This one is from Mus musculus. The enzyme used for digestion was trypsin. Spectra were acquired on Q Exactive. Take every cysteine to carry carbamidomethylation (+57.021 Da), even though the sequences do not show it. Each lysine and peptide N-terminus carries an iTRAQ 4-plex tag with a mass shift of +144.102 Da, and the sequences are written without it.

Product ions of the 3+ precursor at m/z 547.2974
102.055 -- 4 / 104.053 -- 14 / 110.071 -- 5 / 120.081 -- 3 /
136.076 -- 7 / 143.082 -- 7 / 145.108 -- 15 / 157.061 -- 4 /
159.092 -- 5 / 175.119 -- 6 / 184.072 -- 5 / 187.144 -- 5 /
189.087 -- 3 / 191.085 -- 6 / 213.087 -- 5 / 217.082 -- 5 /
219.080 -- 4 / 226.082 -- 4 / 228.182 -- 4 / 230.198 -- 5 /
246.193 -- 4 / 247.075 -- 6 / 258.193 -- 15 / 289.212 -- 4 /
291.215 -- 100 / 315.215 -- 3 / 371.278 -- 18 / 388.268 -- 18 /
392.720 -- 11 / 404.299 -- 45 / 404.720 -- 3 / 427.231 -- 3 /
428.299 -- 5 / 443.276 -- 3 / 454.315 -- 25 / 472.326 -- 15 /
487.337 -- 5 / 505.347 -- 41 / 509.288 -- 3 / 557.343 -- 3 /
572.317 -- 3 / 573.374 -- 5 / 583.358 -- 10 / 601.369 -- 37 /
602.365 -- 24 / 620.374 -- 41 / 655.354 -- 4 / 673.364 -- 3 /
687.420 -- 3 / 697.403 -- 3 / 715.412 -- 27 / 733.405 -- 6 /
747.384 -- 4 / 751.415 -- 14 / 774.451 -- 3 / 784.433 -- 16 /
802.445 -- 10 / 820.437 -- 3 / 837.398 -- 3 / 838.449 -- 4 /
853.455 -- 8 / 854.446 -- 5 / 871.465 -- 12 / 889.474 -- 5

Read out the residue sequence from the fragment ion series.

The precursor ion at m/z 547.2974 carries charge 3+, so its neutral mass is 1638.870 Da.

From a start of water plus a proton (19.018), the y ions read from the C-terminal end:
y1 291.215: +272.197 = K(+144.10)
y2 404.299: +113.084 = L/I
y3 505.347: +101.048 = T
y4 620.374: +115.027 = D
y5 751.415: +131.041 = M
y6 838.449: +87.034 = S
Gap between the last y ion and the whole peptide (MH+): 801.43 = unidentified residues

Series: b; read from: N-terminus; start: a proton (1.007):
b1 258.193: +257.186 = L/I with the terminal +144.10
b2 371.278: +113.085 = L/I
b3 472.326: +101.048 = T
b4 601.369: +129.043 = E
b5 715.412: +114.043 = N
b6 802.445: +87.033 = S
b7 889.474: +87.029 = S

Peptide matched to the spectrum: LLTENSSMDTLK, computed mass 1638.874 Da. Caveat: nothing in these steps tells L from I.

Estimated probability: 99%
Assigned peaks:
ion	m/z
imm E	102.055
imm M	104.053
tag ion	145.108
internal-DT-CO	189.087
internal-SM-CO	191.085
internal-DT	217.082
internal-SM	219.080
a1	230.198
internal-MD	247.075
b1	258.193
y1	291.215
b2	371.278
y2	404.299
b3-H2O	454.315
b3	472.326
y3-H2O	487.337
y3	505.347
a4	573.374
b4-H2O	583.358
b4	601.369
y4-H2O	602.365
y4	620.374
a5	687.420
b5-H2O	697.403
b5	715.412
y5-H2O	733.405
y5	751.415
a6	774.451
b6-H2O	784.433
b6	802.445
y6-H2O	820.437
y6	838.449
b7-H2O	871.465
b7	889.474